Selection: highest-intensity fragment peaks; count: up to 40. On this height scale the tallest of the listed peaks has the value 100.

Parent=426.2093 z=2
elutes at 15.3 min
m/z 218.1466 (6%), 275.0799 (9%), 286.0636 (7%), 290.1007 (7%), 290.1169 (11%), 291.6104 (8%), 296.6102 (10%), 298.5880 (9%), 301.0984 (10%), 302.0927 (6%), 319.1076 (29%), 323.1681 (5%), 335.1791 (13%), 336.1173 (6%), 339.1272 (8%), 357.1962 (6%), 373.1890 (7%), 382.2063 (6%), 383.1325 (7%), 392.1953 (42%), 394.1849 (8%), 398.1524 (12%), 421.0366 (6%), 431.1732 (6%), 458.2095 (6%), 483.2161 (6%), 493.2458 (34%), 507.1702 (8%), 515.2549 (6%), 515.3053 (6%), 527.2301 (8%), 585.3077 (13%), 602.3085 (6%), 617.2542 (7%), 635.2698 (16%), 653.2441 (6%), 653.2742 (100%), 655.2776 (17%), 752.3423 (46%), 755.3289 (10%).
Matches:
- VVC[+57.0215]TGMGK (confident, 99%)
Formula: C34H62N10O11S2 | Calculated mass: 850.4041 Da | Share of listed intensity explained: 56% | Cleavages seen: 5 of 7 | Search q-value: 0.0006 | Source protein: Arabinose-5-phosphate isomerase (CCNA_02346, A0A0H3CA79) | Location: 46-53 | Protein's organism: Caulobacter vibrioides | Residues whose order the peaks leave open: M6-K8
Peak identities: int(TGM) 290.1169, int(C[+57.0215]TG-H2O) 301.0984, int(C[+57.0215]TG) 319.1076, y3 335.1791, y4 392.1953, y5 493.2458, y6-H2O 635.2698, y6 653.2742, y7 752.3423

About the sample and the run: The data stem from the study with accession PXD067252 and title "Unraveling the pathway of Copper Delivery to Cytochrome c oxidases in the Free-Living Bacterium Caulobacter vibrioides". The specimen is from Caulobacter vibrioides NA1000. Conditions of this sample: strain: NA1000; material: whole cells. Digestion enzyme: trypsin. Instrument used: timsTOF Pro.